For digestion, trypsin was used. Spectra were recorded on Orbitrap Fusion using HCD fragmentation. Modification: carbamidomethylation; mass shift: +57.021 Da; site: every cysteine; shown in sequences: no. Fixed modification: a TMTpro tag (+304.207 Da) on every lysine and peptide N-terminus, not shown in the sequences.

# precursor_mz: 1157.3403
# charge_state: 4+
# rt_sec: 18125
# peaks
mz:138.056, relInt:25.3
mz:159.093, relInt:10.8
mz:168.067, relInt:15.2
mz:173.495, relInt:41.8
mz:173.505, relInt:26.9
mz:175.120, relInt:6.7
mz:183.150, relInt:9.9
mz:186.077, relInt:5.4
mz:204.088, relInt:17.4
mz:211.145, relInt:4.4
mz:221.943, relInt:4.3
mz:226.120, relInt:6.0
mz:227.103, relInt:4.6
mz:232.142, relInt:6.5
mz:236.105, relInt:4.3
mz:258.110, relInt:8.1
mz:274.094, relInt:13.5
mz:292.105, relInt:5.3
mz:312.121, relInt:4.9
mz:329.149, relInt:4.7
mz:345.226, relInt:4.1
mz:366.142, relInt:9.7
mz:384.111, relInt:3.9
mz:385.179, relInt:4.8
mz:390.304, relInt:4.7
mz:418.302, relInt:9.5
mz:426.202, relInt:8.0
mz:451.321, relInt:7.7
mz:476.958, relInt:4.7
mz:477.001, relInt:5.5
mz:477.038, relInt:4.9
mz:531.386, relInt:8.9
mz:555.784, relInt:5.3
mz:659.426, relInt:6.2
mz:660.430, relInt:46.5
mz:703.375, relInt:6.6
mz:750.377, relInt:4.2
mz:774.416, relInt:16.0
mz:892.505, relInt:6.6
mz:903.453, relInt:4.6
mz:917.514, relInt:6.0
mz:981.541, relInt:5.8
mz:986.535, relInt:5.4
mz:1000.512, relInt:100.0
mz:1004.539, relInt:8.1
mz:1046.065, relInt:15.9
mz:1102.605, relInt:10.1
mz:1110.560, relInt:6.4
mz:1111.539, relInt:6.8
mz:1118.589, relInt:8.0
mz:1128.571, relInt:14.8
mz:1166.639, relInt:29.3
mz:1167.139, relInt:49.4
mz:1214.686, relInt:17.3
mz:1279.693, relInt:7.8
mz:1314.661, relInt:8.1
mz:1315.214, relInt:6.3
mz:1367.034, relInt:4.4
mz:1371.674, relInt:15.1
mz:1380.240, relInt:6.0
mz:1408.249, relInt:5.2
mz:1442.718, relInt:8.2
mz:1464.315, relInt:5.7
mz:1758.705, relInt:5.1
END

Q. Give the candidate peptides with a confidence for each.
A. LLEPCSPIPILTDAHELQPQAEGIQEAGWQPEAGTEALGR
Estimated probability: 99%
Alternative assignments: nothing close

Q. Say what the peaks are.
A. 159.093 is imm W, 175.120 is y1, 183.150 is int. PI-CO, 211.145 is int. PI, 226.120 is int. QP, 227.103 is int. EP, 232.142 is y2, 258.110 is int. QE, 329.149 is int. QAE, 345.226 is y3, 390.304 is a1, 418.302 is b1, 426.202 is int. PQAE, 531.386 is b2, 555.784 is y11-H2O++, 660.430 is b3, 703.375 is y7, 774.416 is y8, 903.453 is y9, 917.514 is b5, 981.541 is b15++, 986.535 is b6-H2O, 1000.512 is y10, 1004.539 is b6, 1046.065 is b16++, 1102.605 is b17++, 1110.560 is y11-H2O, 1111.539 is y11-NH3, 1128.571 is y11, 1166.639 is b18++, 1167.139 is b18++ iso1, 1214.686 is b8, 1314.661 is y12, 1371.674 is y13, 1442.718 is y14